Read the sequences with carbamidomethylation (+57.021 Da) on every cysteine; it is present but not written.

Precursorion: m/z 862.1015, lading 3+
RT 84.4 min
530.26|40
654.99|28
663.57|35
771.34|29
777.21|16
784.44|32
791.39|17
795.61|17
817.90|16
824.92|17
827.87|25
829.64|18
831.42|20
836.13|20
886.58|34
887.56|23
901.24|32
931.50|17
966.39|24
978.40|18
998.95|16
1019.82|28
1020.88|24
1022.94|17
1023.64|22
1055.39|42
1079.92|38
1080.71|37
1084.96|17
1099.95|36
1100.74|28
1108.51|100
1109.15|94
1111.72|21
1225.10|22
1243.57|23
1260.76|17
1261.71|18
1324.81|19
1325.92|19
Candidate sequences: {"[Formyl]-LDLGNNEFSELPEVLDQIQNLR": 0.35}
Neutral mass: 2583.283 Da
Peak assignments:
y4: 530.26
y6: 771.34
y14 2+: 827.87
y7: 886.58
y7 13C: 887.56
y15 2+: 901.24
b8: 931.50
y17 2+: 1022.94
y18 2+: 1079.92
y19 2+: 1108.51
y11: 1324.81
y11 13C: 1325.92

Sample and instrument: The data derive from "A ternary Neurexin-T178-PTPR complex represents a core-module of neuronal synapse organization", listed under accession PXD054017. Species in the dataset: Mus musculus and Rattus norvegicus. Sample details: material: brain membrane fraction; treatment: affinity purification with anti-RTN4R; method: Orbitrap Elite, CID top10. enzyme=trypsin. Fragments were measured at unit resolution, so match them within 0.5 m/z.